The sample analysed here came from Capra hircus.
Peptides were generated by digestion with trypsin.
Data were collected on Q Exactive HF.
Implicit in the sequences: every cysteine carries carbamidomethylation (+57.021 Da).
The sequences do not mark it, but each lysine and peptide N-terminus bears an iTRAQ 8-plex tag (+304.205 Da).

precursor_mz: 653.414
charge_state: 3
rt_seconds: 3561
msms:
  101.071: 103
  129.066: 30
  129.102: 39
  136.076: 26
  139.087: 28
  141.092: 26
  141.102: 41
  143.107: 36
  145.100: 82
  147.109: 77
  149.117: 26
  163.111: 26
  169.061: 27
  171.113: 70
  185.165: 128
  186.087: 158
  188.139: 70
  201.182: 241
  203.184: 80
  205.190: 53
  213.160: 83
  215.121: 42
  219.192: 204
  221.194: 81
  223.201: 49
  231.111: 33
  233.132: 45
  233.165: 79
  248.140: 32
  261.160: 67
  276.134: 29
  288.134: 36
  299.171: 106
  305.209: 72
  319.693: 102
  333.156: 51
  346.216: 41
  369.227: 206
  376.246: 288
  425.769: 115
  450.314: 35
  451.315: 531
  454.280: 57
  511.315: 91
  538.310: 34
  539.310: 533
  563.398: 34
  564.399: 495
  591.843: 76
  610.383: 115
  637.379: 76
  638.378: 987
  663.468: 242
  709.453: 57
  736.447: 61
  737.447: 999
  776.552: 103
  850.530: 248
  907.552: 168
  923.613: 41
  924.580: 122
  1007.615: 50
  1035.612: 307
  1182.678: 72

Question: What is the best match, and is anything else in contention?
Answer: AYVVLGQFLVLK
ID confidence: confident

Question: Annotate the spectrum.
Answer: 101.071 imm. Q; 136.076 imm. Y; 171.113 int(LG); 185.165 int(VL-CO); 186.087 int(GQ); 213.160 int(VL); 233.165 int(FL-CO); 248.140 int(QF-CO); 261.160 int(FL); 276.134 int(QF); 299.171 int(LGQ); 305.209 intact tag; 333.156 int(GQF); 376.246 b1; 451.315 y1; 511.315 a2; 539.310 b2; 564.399 y2; 610.383 a3; 638.378 b3; 663.468 y3; 709.453 a4; 737.447 b4; 776.552 y4; 850.530 b5; 907.552 b6; 923.613 y5; 1007.615 a7; 1035.612 b7; 1182.678 b8